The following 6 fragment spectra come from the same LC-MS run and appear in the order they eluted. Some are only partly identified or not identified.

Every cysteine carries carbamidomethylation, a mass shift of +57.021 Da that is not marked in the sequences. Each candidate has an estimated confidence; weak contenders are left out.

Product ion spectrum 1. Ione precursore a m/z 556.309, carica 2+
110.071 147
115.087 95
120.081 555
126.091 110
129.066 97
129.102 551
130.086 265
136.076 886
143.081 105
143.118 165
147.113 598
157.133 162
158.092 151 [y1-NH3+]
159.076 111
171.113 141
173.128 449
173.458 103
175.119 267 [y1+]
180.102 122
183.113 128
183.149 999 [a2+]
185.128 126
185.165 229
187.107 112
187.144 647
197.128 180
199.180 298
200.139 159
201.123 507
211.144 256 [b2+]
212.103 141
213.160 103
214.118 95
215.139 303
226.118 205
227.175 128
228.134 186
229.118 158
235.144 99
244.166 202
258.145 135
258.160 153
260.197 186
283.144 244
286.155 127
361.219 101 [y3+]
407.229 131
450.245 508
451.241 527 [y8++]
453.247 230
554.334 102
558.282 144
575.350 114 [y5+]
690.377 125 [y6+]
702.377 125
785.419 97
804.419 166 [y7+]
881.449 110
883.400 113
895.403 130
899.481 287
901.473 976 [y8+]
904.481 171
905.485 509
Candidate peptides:
* PIPNDTISVR, 99%

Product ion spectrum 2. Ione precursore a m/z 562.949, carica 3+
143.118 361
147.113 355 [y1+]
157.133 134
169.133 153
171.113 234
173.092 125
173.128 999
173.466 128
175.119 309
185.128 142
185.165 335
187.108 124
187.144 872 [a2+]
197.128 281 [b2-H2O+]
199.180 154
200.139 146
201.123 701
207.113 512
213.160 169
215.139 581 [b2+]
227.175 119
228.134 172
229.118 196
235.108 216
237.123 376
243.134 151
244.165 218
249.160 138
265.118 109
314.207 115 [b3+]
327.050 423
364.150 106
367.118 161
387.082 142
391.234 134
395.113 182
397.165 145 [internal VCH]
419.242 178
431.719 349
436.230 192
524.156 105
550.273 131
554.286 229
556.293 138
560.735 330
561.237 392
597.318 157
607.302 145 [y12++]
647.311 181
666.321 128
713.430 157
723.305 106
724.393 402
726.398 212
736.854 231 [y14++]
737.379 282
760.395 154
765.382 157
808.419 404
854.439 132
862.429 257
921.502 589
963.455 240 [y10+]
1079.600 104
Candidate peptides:
* TIVCHLGN[+0.9840]GASVCAVK, 45%

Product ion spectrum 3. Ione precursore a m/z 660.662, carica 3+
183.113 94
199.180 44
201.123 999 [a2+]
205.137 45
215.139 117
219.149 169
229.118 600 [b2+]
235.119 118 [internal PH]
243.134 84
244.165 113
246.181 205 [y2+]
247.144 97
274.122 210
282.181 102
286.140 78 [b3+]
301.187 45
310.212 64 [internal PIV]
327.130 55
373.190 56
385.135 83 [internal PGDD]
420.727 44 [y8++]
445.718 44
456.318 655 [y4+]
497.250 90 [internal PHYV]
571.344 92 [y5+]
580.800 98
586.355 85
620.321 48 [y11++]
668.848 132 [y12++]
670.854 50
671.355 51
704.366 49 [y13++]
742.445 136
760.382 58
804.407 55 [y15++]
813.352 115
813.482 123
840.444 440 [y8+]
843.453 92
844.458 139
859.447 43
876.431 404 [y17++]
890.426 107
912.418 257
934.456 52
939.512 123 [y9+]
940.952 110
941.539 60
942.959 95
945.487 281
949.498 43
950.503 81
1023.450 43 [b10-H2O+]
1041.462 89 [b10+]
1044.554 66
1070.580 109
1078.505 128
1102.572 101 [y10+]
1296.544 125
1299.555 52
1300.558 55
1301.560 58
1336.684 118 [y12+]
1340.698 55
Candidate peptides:
* IDGSAEAPHYVPGDDPIVK, 65%
* VEGSAEAPHYVPGDDPIVK, 25%
The fragments do not clearly separate these candidates.

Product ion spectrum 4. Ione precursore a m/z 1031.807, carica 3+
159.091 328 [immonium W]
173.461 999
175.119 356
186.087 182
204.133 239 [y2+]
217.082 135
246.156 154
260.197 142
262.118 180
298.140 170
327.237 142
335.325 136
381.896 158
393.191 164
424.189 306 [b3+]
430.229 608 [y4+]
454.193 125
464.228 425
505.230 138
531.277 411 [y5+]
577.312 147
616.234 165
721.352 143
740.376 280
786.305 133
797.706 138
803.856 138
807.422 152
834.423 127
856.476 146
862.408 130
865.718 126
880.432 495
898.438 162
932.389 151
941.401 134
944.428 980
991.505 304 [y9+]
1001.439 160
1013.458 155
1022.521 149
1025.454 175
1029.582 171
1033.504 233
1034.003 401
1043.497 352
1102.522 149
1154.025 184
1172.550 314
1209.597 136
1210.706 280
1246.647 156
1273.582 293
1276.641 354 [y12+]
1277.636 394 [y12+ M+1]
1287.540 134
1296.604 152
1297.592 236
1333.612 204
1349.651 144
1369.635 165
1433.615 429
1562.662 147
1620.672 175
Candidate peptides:
* M[+15.9949]YIANATGCSSIWGNSSPSTPYTVTPEGK at M+1, 60%

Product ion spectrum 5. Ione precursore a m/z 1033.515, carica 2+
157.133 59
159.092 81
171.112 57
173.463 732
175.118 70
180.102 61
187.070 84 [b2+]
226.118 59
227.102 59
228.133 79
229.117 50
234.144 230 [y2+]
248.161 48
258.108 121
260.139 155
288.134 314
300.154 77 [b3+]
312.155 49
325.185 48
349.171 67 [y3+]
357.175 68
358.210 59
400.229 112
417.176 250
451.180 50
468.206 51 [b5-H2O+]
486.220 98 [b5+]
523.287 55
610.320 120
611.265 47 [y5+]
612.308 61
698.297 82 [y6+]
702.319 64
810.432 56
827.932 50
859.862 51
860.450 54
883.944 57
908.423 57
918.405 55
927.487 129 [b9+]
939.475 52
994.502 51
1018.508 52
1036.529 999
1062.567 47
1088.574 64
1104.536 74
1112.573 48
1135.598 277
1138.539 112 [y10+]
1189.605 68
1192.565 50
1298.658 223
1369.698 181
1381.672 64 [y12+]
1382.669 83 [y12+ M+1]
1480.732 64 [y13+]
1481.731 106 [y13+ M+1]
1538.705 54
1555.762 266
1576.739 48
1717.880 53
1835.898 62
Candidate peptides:
* DALDAVVSRPPFVSFDDSK at M+1, 99%

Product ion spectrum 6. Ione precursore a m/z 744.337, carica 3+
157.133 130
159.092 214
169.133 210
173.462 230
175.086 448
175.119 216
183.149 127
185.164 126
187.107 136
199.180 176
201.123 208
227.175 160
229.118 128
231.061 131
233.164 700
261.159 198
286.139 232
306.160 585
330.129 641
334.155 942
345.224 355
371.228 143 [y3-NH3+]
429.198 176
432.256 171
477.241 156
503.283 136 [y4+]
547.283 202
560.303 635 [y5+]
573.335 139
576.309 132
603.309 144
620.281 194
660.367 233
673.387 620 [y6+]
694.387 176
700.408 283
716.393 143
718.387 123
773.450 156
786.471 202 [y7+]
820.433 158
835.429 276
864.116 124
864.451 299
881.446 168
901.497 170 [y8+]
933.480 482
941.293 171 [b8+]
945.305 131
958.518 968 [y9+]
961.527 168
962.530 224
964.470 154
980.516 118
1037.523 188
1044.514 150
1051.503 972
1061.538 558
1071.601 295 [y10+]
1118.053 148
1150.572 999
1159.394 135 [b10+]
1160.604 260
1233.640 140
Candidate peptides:
* YM[+15.9949]NDNDN[+0.9840]GFALGDIIGDQLK at M+1, 60%
* YM[+15.9949]NDN[+0.9840]DNGFALGDIIGDQLK at M+1, 15%
* YM[+15.9949]N[+0.9840]DNDNGFALGDIIGDQLK at M+1, 15%

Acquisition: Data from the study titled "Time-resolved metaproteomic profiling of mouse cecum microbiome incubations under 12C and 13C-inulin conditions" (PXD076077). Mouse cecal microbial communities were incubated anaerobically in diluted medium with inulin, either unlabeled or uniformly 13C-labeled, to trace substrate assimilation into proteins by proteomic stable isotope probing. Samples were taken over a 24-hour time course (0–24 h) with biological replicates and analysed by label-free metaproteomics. For digestion, trypsin was used. Tandem mass spectra were obtained on Orbitrap Fusion by means of HCD fragmentation.